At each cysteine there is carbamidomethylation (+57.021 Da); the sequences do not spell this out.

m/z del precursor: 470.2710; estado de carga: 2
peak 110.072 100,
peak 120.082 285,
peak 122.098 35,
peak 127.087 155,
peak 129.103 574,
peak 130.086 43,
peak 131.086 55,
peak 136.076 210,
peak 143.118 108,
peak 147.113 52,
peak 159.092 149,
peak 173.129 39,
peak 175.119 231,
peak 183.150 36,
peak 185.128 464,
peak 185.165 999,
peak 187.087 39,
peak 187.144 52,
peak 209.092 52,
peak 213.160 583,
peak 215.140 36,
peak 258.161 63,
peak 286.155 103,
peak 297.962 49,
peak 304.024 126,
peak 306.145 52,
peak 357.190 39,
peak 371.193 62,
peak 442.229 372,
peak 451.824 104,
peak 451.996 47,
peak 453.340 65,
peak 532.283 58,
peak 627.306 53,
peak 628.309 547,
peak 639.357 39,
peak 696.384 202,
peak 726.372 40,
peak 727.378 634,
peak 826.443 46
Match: LVVWAADR(+10)
Chance of being right: 99%
Mods: a heavy SILAC label on R8 | Formula: C37[13C]6H68N8[15N]4O11 | Calculated mass: 938.5213 Da | Cleavages seen: 6 of 7 | Protein: Methylcrotonoyl-CoA carboxylase subunit alpha, mitochondrial (MCCC1, Q96RQ3) | Location: 437-444 | Measured neutral mass: 938.527 Da | Residues the ladder does not order: A6-D7
Ions assigned:
m/z 159.092: imm. W
m/z 185.128: y1
m/z 185.165: a2
m/z 213.160: b2
m/z 258.161: internal VW-CO
m/z 286.155: internal VW
m/z 306.145: y5-NH3++
m/z 357.190: internal VWA
m/z 371.193: y3
m/z 442.229: y4
m/z 628.309: y5
m/z 727.378: y6
m/z 826.443: y7

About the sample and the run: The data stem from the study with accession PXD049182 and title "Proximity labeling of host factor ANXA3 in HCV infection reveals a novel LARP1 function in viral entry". Sample details: organism: Homo sapiens; hepatitis C virus; strain: Huh7.5; material: cell lysate streptavidin pull-down; extract: biotinylated proteins, streptavidin enrichment, in-gel trypsin digest. Proteolytic enzyme: trypsin. Acquired on Q Exactive with HCD.